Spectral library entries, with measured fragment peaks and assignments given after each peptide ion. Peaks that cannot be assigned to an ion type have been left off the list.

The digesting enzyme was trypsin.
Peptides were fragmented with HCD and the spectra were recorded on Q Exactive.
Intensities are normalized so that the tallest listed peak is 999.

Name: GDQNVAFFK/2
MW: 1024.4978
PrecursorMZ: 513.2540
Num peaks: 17
72.081 999 imm(V)
84.045 305 imm(Q-NH3)
84.081 310 imm(K-NH3)
101.071 961 imm(Q)
120.080 379 imm(F)
129.102 457 y1-H2O
130.086 257 y1-NH3
145.060 347 a2
147.112 732 y1
173.055 495 b2
294.179 855 y2
301.115 157 b3
441.247 510 y3
611.351 387 y5
725.393 507 y6
836.430 328 y7-NH3
853.445 173 y7
Estimated probability: 0.99

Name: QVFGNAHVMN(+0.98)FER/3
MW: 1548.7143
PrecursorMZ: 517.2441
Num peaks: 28
110.071 380 imm(H)
120.080 999 imm(F)
175.118 295 y1
186.086 90 int NA
200.138 300 a2
210.122 94 b2-H2O
211.108 87 b2-NH3
228.133 97 b2
319.139 78 int FGN
368.678 267 b7-H2O(2+)
375.199 83 b3
380.166 63 int GNAH
418.212 57 b8-H2O(2+)
441.534 76 y11(3+)
451.228 255 y3
467.213 272 y7(2+)
502.733 91 y8(2+)
511.240 497 prec-H2O(3+)
528.248 81 b5-H2O
559.757 102 y9(2+)
566.255 145 y4
588.263 661 y10(2+)
599.290 220 b6-H2O
653.283 60 y11-NH3(2+)
661.798 644 y11(2+)
697.294 611 y5
796.360 437 y6
933.418 165 y7
Estimated probability: 0.99